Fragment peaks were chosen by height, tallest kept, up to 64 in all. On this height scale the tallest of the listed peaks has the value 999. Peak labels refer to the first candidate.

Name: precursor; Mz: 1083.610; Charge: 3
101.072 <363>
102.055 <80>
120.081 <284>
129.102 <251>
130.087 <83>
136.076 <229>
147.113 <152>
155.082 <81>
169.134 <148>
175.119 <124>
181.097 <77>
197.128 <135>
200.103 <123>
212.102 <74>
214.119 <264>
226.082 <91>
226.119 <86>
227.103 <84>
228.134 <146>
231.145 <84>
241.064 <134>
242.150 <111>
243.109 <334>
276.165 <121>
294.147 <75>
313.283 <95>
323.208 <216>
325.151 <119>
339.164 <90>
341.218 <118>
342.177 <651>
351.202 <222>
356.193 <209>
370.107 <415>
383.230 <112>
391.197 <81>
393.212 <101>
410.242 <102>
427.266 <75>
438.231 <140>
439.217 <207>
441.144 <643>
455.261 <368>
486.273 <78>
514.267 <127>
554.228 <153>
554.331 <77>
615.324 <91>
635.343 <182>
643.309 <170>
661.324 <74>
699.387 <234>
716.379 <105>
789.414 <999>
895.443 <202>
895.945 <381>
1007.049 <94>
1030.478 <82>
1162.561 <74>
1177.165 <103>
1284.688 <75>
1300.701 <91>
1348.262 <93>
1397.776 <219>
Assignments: 147.113 y1 +K, 439.217 y3 +YE, 635.343 y5 +PV, 789.414 y7 +PG, 1300.701 y12, 1397.776 y13 +P, 699.387 y13^2, 214.119 b2 +VN, 342.177 b3 +Q, 455.261 b4 +L, 554.331 b5 +V, 129.102 y1-H2O, 130.087 y1-NH3, 325.151 b3-NH3, 438.231 b4-NH3, 427.266 a4, 341.218 QLV internal, 351.202 PGPV internal, 356.193 NQL internal, 514.267 PGPVY internal, 615.324 PDRVF internal, 643.309 PGPVYE internal, 101.072 imm. Q, 102.055 imm. E, 120.081 imm. F, 136.076 imm. Y
Proposed sequence: VNQLVQTLIVQPDRVFPPLTSLPGPVYEK picked at isotope +1
Chance of being right: 90%
Other candidates: none found
Modified residues: none | Elemental formula: C151H243N37O42 | Theoretical neutral mass: 3246.8016 Da | Protein match: Rho GTPase-activating protein 4 (ARHGAP4, P98171) | Measured neutral mass: 3247.808 Da (M+1 peak) | Stretches of unproven order: V1-N2, Q6-F16, P18-L22, P23-G24, P25-V26, Y27-E28

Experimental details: Source organism: Homo sapiens. Experimental condition: material: peripheral blood mononuclear cells; treatment: inflammatory stimulation; extract: cytoplasmic protein fraction; method: Q Exactive, shotgun LC-MS/MS. Cleaved with trypsin. The fragmentation method was HCD.